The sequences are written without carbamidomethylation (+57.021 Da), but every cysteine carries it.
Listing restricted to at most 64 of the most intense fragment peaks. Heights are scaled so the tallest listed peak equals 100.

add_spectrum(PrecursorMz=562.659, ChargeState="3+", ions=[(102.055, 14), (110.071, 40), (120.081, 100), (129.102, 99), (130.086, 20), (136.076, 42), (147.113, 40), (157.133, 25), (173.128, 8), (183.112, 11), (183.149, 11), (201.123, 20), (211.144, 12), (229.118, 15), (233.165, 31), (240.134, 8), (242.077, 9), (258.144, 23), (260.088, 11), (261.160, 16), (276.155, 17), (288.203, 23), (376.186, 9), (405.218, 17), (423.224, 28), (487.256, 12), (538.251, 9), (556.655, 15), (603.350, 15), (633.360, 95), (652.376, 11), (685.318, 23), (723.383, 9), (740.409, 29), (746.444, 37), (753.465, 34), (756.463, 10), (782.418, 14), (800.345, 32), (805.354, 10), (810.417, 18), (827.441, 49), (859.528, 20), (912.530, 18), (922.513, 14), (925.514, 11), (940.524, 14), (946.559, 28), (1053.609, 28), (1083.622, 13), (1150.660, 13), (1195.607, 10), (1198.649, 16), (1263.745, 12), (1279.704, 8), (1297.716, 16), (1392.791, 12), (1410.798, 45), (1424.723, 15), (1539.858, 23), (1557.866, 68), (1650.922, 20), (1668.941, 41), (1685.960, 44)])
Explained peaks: nothing assigned
Possible identities: no confident match

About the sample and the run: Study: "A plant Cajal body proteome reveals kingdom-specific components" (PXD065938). The sample comes from Nicotiana benthamiana. Conditions of this sample: material: leaf nuclear fractions and isolated Cajal bodies; extract: fluorescence-activated sorted nuclei and particles, crosslink reversed; method: label-free, Orbitrap Exploris 480, top20 HCD; pooled peak list. Digestion: trypsin. The peak lists were processed by MaxQuant, which moves fragments of known charge to their 1+ m/z.